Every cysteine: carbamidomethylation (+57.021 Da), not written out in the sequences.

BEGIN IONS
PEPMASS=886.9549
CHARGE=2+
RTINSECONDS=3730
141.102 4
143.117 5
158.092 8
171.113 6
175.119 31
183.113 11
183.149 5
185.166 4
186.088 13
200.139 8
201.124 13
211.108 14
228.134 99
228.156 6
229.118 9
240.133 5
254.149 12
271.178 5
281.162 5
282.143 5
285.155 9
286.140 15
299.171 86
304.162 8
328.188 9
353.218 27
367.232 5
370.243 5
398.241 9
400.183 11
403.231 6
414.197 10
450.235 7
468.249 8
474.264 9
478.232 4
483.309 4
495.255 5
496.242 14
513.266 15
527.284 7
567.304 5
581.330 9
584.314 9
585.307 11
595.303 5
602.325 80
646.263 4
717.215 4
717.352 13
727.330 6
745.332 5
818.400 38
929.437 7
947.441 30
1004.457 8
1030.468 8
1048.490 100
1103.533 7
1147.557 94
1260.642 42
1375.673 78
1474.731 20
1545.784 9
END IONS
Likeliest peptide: LNAVDIVTETDQAVER 0.99
Modifications: none; Error: +0.0 ppm; Explained intensity: 85%; Backbone bonds with an ion: 14 of 15; Protein: Inositol-1-monophosphatase (MMYC01_206251, A0A175VXN4); Protein's organism: Madurella mycetomatis; Measured neutral mass: 1771.895 Da; Order taken from the database: L1-N2
Labelled peaks:
- 175.119: y1
- 304.162: y2
- 403.231: y3
- 474.264: y4
- 602.325: y5
- 717.352: y6
- 818.400: y7
- 947.441: y8
- 1048.490: y9
- 1147.557: y10
- 1260.642: y11
- 1375.673: y12
- 1474.731: y13
- 1545.784: y14
- 228.134: b2
- 299.171: b3
- 398.241: b4
- 513.266: b5
- 158.092: y1-NH3
- 584.314: y5-H2O
- 929.437: y8-H2O
- 211.108: b2-NH3
- 281.162: b3-H2O
- 282.143: b3-NH3
- 495.255: b5-H2O
- 496.242: b5-NH3
- 200.139: a2
- 271.178: a3
- 370.243: a4
- 143.117: internal AV-CO
- 171.113: internal AV
- 183.113: internal VT-H2O
- 186.088: internal NA
- 201.124: internal VT
- 229.118: internal DI
- 285.155: internal NAV
- 286.140: internal AVD
- 328.188: internal VDI
- 400.183: internal NAVD
- 414.197: internal DQAV

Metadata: The specimen is from Madurella mycetomatis. The sample: strain: MM55; material: mycelia; treatment: iron limitation; time: 7 days; medium: iron-deplete yeast nitrogen base with glucose and glutamine, pH 6.5; extract: SDS lysate, FASP tryptic digest. The digesting enzyme was trypsin. For these measurements the instrument was Q Exactive and fragmentation was done by HCD.